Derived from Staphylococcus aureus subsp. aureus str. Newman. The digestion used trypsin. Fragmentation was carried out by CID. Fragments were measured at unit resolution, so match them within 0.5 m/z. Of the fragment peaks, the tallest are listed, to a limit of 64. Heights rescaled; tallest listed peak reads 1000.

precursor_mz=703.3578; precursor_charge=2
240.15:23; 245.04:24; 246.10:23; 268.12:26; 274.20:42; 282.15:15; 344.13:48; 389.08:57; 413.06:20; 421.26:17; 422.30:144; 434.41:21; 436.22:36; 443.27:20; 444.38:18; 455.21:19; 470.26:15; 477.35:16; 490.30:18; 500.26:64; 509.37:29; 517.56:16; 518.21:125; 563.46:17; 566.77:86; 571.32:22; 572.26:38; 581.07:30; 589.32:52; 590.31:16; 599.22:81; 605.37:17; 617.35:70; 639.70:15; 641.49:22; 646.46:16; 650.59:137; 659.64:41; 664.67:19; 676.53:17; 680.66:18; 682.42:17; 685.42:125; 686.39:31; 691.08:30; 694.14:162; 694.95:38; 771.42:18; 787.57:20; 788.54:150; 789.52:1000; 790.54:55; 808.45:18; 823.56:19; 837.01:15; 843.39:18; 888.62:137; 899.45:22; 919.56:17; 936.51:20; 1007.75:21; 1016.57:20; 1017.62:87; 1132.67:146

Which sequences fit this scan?
1) SWDEVPEEIK[Label:13C(6)15N(2)]R[Label:13C(6)15N(4)], 0.99

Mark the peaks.
b2 (274.20); b3 (389.08); y3 (434.41); b4-H2O (500.26); y8^2+ (509.37); b4 (518.21); y4 (563.46); y9^2+ (566.77); a5 (589.32); b5-H2O (599.22); b5 (617.35); precursor-H2O^2+ (694.14); y6 (789.52); y6 isotope (790.54); b7 (843.39); y7 (888.62); y8 (1017.62); y9 (1132.67)